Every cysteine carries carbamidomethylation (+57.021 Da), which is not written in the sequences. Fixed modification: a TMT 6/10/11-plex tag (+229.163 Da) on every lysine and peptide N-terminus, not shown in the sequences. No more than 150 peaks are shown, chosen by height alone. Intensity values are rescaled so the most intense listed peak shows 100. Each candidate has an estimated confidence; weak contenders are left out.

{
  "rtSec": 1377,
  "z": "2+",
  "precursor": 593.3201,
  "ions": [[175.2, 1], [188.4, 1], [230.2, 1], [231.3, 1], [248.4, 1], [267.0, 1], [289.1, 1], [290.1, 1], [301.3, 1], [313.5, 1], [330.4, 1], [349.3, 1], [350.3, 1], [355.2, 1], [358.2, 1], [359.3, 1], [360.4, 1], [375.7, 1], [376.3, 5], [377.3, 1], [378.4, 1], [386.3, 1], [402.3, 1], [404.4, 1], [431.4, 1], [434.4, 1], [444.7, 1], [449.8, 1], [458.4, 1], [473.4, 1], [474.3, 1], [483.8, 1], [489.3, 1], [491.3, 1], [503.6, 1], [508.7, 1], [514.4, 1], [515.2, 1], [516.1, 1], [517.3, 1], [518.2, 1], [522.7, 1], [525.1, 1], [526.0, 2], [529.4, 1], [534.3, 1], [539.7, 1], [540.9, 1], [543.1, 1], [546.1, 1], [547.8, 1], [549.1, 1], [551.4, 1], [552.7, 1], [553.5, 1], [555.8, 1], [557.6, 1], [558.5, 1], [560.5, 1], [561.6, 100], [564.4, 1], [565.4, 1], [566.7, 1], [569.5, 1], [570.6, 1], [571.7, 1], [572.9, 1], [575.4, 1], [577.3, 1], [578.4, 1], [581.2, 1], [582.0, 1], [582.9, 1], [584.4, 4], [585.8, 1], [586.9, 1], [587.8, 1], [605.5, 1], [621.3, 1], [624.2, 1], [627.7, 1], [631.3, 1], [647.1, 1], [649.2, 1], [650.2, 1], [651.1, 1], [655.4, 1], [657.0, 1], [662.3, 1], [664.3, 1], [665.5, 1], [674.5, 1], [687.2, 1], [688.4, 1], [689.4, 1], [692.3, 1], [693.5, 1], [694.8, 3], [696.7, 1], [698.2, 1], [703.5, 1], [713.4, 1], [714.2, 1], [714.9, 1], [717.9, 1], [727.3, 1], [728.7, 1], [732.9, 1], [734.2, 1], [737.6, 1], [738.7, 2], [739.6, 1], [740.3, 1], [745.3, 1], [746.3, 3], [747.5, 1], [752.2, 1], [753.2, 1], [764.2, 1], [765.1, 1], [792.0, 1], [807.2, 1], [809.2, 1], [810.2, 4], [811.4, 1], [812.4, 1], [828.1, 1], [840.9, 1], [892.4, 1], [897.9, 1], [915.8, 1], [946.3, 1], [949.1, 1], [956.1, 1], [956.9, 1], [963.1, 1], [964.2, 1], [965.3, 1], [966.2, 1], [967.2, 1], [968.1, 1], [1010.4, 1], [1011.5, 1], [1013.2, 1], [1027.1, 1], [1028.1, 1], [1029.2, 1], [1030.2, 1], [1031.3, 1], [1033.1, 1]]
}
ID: FAIVM[Oxidation]M[Oxidation]GR
Assignment confidence: 90%
Also possible: -
PTMs: oxidation on M5 and oxidation on M6 | Molecular formula: C49[13C]4H89N12[15N]O13S2 | Monoisotopic mass: 1184.6249 Da | Mass error: +0.6 ppm | Explained intensity: 64% | Protein: Ubiquitin carboxyl-terminal hydrolase 7 (USP7, Q93009) | Position in protein: 1040-1047 | Taxon: Homo sapiens | Stretches of unproven order: F1-I3, V4-R8
Matched peaks:
| m/z | ion |
|---|---|
| 561.6 | b3 |
| 584.4 | precursor-H2O++ |

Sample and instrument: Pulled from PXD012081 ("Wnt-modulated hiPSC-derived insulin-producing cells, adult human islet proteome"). Species sampled: Homo sapiens. Sample details: run type: fraction series; material: hiPSC-derived pancreatic endocrine cells and adult pancreatic islets (mixed in TMT pool); extract: basic pH reversed-phase peptide fraction. Protein cleavage by trypsin. The mass spectrometer used was Orbitrap Fusion, with CID as the fragmentation method. The fragment scans are low resolution (about ±0.5 m/z).